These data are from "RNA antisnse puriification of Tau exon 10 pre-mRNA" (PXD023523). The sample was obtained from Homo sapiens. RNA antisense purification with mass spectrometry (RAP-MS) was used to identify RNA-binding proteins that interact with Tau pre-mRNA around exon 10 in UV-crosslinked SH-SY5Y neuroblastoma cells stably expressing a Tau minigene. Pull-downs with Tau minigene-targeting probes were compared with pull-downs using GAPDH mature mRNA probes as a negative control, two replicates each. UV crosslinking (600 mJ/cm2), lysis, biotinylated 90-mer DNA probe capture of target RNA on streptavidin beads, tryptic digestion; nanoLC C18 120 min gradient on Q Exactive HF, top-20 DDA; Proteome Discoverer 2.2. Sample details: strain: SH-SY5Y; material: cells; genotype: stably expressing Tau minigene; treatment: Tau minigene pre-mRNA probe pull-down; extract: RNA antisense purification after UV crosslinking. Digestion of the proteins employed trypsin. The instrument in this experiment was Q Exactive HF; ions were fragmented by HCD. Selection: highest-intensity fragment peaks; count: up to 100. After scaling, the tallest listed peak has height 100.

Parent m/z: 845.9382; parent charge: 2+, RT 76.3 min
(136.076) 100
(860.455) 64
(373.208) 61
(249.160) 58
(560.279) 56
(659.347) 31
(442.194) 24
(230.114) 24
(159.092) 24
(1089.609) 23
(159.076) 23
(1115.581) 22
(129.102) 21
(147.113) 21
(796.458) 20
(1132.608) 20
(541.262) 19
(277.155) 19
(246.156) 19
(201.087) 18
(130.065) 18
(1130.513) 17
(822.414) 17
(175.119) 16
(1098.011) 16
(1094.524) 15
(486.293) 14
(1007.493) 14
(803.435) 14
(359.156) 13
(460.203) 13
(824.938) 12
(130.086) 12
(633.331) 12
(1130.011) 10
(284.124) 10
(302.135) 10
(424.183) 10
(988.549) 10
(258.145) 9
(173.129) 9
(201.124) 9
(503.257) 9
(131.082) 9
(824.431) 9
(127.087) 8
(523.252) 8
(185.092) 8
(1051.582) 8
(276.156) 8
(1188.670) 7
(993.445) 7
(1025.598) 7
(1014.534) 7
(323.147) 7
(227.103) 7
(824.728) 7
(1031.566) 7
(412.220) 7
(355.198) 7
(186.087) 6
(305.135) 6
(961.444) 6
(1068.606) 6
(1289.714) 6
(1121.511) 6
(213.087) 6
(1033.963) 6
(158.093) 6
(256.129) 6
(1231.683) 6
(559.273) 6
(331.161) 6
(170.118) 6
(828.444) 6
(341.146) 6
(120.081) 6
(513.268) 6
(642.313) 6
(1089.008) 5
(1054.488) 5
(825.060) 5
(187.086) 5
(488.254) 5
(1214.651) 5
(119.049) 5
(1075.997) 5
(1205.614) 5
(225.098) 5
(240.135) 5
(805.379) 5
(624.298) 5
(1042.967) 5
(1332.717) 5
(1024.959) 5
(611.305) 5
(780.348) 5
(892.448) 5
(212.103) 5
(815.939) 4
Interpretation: SAAETVTK(+43.01)GGIM(+15.99)LPEK 0.90
Modified residues: carbamylation on K8 and oxidation on M12 | Chemical formula: C71H123N19O26S | Theoretical neutral mass: 1689.8607 Da | Error: +0.7 ppm | Backbone bonds with an ion: 13 of 15 | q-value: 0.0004 | From protein: 10 kDa heat shock protein, mitochondrial (HSPE1, P61604) | Order not fixed by the main ion series: S1-A2, G10-I11
Ions assigned:
129.102: y1-H2O
130.086: y1-NH3
131.082: a2
147.113: y1
159.076: b2
212.103: b3-H2O
230.114: b3
258.145: y2-H2O
276.156: y2
284.124: internal-AET-H2O
302.135: internal-AET
331.161: a4
341.146: b4-H2O
355.198: y3-H2O
359.156: b4
373.208: y3
442.194: b5-H2O
460.203: b5
486.293: y4
541.262: b6-H2O
559.273: b6
633.331: y5
642.313: b7-H2O
796.458: y8-CH4SO
803.435: y7
860.455: y8
1014.534: y9-NH3
1031.566: y9
1068.606: y10-CH4SO
1115.581: y10-NH3
1132.608: y10
1214.651: y11-NH3
1231.683: y11
1332.717: y12